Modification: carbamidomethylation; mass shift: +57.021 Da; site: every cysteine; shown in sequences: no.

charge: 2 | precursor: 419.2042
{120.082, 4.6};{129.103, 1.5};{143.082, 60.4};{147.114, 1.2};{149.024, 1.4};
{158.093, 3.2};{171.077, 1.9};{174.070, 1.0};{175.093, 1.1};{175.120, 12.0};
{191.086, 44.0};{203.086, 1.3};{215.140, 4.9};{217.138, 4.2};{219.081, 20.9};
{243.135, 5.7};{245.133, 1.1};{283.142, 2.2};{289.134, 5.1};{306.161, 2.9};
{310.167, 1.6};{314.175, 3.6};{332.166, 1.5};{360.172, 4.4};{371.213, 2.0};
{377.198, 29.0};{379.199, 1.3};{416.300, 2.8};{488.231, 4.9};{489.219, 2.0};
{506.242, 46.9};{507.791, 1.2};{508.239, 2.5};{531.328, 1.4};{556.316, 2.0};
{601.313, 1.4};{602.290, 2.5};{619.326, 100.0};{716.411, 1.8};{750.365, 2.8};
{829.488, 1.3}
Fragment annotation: {"175.120": "y1 +R", "306.161": "y2 +M", "377.198": "y3 +A", "506.242": "y4 +E", "619.326": "y5 +L", "310.167": "y5++", "750.365": "y6 +M", "219.081": "b2 +SM", "332.166": "b3 +L", "158.093": "y1-NH3", "289.134": "y2-NH3", "360.172": "y3-NH3", "488.231": "y4-H2O", "489.219": "y4-NH3", "601.313": "y5-H2O", "191.086": "a2", "175.093": "internal-AM-CO", "203.086": "internal-AM", "215.140": "internal-LE-CO", "217.138": "internal-ML-CO", "243.135": "internal-LE", "245.133": "internal-ML", "314.175": "internal-LEA"}
Top hit: SMLEAMR [99%]
Intensity explained: 77%
Cleavages seen: 6 of 6
Order taken from the database: none

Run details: The sample was taken from Homo sapiens. Fragmentation technique: HCD.